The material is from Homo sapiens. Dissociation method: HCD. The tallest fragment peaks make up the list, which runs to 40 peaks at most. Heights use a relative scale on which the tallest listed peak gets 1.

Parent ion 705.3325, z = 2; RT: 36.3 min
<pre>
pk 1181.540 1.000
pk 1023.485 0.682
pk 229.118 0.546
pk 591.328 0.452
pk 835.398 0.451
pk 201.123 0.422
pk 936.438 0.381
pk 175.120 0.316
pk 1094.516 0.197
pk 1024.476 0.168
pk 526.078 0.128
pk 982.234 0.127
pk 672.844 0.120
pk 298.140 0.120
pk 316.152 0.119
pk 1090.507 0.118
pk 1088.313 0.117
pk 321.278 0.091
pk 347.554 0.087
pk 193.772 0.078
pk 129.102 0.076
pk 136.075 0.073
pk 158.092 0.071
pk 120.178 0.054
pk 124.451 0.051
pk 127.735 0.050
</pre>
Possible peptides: {"VESASTQ(+0.98)DALTMR": 0.99}
Modified residues: deamidation on Q7
Molecular formula: C56H96N16O24S
From protein: Tumor necrosis factor receptor superfamily member 19 (TNFRSF19, Q9NS68)
Location: 383-395
Protein's organism: Homo sapiens
Stretches of unproven order: V1-E2, Q7-D8, A9-M12
Peak assignments: 175.120 is y1; 591.328 is y5; 835.398 is y7; 936.438 is y8; 1023.485 is y9; 1094.516 is y10; 1181.540 is y11; 229.118 is b2; 316.152 is b3; 158.092 is y1-17; 298.140 is b3-18; 201.123 is a2